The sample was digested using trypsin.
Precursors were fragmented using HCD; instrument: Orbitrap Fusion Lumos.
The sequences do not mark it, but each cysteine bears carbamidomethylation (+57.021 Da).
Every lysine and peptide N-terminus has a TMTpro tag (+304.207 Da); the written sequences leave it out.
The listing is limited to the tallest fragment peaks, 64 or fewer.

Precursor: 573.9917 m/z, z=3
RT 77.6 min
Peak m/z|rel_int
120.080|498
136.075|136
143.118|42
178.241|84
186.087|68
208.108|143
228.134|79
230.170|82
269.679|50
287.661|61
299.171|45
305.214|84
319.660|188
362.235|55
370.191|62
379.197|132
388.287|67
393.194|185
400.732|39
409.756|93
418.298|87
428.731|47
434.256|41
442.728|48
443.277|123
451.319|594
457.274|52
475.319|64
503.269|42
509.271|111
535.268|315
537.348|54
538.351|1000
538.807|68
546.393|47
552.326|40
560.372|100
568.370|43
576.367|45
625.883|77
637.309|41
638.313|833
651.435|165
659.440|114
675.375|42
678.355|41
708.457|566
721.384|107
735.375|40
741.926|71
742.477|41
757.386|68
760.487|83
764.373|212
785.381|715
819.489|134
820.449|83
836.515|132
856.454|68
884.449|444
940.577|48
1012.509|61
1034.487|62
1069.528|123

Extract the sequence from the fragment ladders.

Precursor: m/z 573.9917; charge: 3+; neutral mass: 1718.953 Da.

Series: y; read from: C-terminus; start: water plus a proton (19.018):
y1 451.319: +432.301 = K(+304.21)
y2 538.351: +87.032 = S
y3 651.435: +113.084 = L/I
y4 708.457: +57.022 = G
y5 836.515: +128.058 = Q
Subtract the last y ion from the whole peptide (MH+): 883.45 = a stretch of undetermined residues

b ladder (N-terminus first), start = proton (1.007):
b1 362.235: +361.228 = G with the terminal +304.21
b2 509.271: +147.036 = M(+15.99)
b3 638.313: +129.042 = E
b4 785.381: +147.068 = F
b5 884.449: +99.068 = V
b6 1012.509: +128.060 = Q
b7 1069.528: +57.019 = G
Remaining mass between the last b ion and MH+ - H2O: 632.42 = a stretch of undetermined residues

We match the spectrum to GM[Oxidation]EFVQGLSK, calculated mass 1718.952 Da. Note that the steps do not separate L from I.

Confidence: very strong
Peaks accounted for: y1 at 451.32; y2 at 538.35; y2^2 at 269.68; y3 at 651.44; y4 at 708.46; y5 at 836.52; b1 at 362.24; b2 at 509.27; b3 at 638.31; b4 at 785.38; b5 at 884.45; b6 at 1012.51; b7 at 1069.53; y5-NH3 at 819.49; y5-H2O^2 at 409.76; b4-CH4SO at 721.38; b5-CH4SO at 820.45; a4 at 757.39; a5 at 856.45; QG internal at 186.09; VQ internal at 228.13; QGL internal at 299.17; imm. F at 120.08; cleaved tag at 305.21